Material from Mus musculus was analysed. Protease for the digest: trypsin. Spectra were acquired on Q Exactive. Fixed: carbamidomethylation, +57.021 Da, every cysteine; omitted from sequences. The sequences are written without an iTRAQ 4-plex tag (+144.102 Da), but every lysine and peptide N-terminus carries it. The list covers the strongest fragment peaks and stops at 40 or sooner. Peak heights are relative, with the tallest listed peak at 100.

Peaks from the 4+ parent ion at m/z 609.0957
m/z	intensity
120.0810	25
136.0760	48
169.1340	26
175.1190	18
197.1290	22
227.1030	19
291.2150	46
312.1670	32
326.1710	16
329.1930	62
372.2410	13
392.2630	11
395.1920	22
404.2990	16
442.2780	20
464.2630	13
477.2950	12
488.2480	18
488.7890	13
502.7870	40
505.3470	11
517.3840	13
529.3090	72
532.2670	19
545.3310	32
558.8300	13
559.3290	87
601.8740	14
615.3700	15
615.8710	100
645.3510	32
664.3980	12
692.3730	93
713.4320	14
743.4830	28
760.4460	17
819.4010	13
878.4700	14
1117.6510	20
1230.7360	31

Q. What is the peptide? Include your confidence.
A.
1) DLDKPFLLPVESVYSIPGR, almost certain, 99%

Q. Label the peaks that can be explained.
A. 120.0810 = F immonium, 136.0760 = Y immonium, 169.1340 = internal-PV-CO, 175.1190 = y1+, 197.1290 = internal-PV, 312.1670 = y3-NH3+, 326.1710 = internal-PVE, 329.1930 = y3+, 442.2780 = y4+, 488.2480 = b3+, 502.7870 = b6++, 529.3090 = y5+, 559.3290 = b7++, 615.8710 = b8++, 664.3980 = b9++, 692.3730 = y6+, 760.4460 = b4+, 878.4700 = y8+, 1117.6510 = b7+, 1230.7360 = b8+

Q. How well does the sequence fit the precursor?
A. m/z calculated: 609.0962. Resulting error: -0.9 ppm.

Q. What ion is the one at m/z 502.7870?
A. The m/z 502.7870 peak is b6++, meaning the first 6 residues (DLDKPF), charge 2+.